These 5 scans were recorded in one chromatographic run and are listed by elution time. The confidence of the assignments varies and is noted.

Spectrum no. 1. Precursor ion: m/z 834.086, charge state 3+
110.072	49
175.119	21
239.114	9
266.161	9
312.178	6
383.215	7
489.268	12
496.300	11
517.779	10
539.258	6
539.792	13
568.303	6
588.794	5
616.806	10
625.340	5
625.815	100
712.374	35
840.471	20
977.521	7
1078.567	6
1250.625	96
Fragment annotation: none
ID: no confident match
Precursor neutral mass: 2499.236 Da

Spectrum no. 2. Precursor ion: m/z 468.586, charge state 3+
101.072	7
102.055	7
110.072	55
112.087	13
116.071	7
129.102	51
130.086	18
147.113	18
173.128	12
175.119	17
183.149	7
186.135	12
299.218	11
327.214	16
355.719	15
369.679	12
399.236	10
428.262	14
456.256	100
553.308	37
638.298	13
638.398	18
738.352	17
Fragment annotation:
147.113,y1 +K
738.352,y6
369.679,y6^2
327.214,b2 +(cam)-RI
456.256,b3 +E
553.308,b4 +P
129.102,y1-H2O
130.086,y1-NH3
186.135,a1
299.218,a2
428.262,a3
101.072,Imm-Q
102.055,Imm-E
110.072,Imm-H
112.087,Imm-R-NH3
ID: (cam)-RIEPIPDNHQK
Match confidence: moderate
Competing matches: -
Precursor neutral mass: 1402.736 Da

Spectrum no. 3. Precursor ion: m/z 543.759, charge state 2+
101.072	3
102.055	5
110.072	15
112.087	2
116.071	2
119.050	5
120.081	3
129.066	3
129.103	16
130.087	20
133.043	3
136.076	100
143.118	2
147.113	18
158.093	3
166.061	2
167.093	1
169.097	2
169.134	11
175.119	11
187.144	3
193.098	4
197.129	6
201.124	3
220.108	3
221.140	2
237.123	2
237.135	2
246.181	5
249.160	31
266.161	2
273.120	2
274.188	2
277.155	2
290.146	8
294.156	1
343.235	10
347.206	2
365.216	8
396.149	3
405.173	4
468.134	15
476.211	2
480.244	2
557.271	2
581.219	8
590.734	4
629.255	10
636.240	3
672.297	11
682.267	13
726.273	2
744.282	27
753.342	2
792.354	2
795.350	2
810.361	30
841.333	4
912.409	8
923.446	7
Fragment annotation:
147.113,y1 +K
246.181,y2 +V
343.235,y3 +P
480.244,y4 +D(na)
753.342,y7 +GTD
810.361,y8 +G
923.446,y9 +L
277.155,b2 +YL
744.282,b7
841.333,b8 +P
129.103,y1-H2O
130.087,y1-NH3
792.354,y8-H2O
726.273,b7-H2O
249.160,a2
169.134,PV-CO internal
197.129,PV internal
136.076,Imm-Y
ID: YLGGTDDPVK with a sodium ion in place of a proton (+21.982 Da); the site is not settled
Match confidence: high
Competing matches: -
Precursor neutral mass: 1085.503 Da

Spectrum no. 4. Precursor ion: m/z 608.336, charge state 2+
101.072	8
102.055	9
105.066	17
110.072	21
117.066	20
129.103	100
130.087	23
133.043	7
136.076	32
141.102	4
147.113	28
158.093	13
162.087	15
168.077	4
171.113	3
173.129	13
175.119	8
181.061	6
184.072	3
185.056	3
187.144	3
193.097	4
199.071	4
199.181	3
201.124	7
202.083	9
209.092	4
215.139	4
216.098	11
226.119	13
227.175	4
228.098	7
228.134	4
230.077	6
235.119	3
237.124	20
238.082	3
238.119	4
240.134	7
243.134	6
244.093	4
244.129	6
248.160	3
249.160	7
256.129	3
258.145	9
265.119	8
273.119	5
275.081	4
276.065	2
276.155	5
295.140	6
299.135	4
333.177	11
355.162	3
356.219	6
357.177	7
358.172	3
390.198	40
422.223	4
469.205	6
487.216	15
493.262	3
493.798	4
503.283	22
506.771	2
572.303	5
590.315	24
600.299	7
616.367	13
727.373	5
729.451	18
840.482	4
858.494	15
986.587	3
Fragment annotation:
147.113,y1 +K
276.155,y2 +E
333.177,y3 +G
390.198,y4 +G
503.283,y5 +I
616.367,y6 +L
729.451,y7 +L
858.494,y8 +E
986.587,y9 +K
493.798,y9^2
230.077,b2 +(cam)-GD
358.172,b3 +K
487.216,b4 +E
600.299,b5 +L
129.103,y1-H2O
130.087,y1-NH3
258.145,y2-H2O
840.482,y8-H2O
469.205,b4-H2O
202.083,a2
572.303,a5
228.134,IGG internal
244.093,GGE internal
356.219,ELL internal
357.177,IGGE internal
102.055,Imm-E
ID: (cam)-GDKELLIGGEK
Match confidence: moderate
Competing matches: -
Precursor neutral mass: 1214.657 Da

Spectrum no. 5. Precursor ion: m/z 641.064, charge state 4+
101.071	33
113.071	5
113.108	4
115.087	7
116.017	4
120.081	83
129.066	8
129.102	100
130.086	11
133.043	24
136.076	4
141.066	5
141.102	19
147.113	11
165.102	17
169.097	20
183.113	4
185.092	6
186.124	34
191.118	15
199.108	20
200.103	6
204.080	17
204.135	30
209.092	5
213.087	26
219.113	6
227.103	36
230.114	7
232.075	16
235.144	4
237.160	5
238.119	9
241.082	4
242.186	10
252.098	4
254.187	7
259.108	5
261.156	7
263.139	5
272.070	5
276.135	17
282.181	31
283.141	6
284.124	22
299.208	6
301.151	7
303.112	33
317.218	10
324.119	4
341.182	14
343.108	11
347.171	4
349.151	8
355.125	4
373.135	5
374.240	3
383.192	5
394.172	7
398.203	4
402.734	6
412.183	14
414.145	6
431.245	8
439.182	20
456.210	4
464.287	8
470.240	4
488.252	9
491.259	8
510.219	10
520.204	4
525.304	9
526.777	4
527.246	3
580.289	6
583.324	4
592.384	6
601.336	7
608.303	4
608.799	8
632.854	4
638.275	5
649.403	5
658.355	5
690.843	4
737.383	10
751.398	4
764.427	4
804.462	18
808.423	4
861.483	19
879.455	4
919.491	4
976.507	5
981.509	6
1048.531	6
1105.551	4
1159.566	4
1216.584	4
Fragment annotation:
147.113,y1 +K
204.135,y2 +G
317.218,y3 +L
464.287,y4 +F
592.384,y5 +K
804.462,y7 +PD
402.734,y7^2
919.491,y8 +D
1048.531,y9 +E
299.208,b2 +(cam)-LK
525.304,b4 +PE
737.383,b6 +PD
808.423,b7 +A
129.102,y1-H2O
130.086,y1-NH3
186.124,y2-H2O
1159.566,y10-NH3
580.289,y10-NH3^2
282.181,b2-NH3
141.102,b2-H2O^2
284.124,PDA internal
303.112,C(cam)AA internal
341.182,PDK internal
347.171,AFQ internal
355.125,QED-H2O internal
373.135,QED internal
412.183,PDAQ internal
439.182,PEPD internal
456.210,DPDK internal
488.252,PDKF internal
510.219,PEPDA internal
520.204,FQED internal
601.336,PDKFL internal
638.275,PEPDAQ internal
658.355,PDKFLG internal
101.071,Imm-Q
120.081,Imm-F
133.043,Imm-C(cam)
ID: (cam)-LKPEPDAQC(cam)AAFQEDPDKFLGK
Match confidence: very low
Competing matches: LKPEPDAQC(cam)AAFQEDPDK(cam)FLGK [very low]; LK(cam)PEPDAQC(cam)AAFQEDPDKFLGK [very low]; LKPEPDAQC(cam)AAFQEDPD(cam)KFLGK [very low]
The peaks do not settle the modification site.
Precursor neutral mass: 2560.227 Da

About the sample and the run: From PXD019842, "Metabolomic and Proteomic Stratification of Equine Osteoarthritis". Sample species: Equus caballus. The sample: material: synovial fluid; extract: native (no depletion). Proteolysis was carried out with trypsin. Recorded on Q Exactive.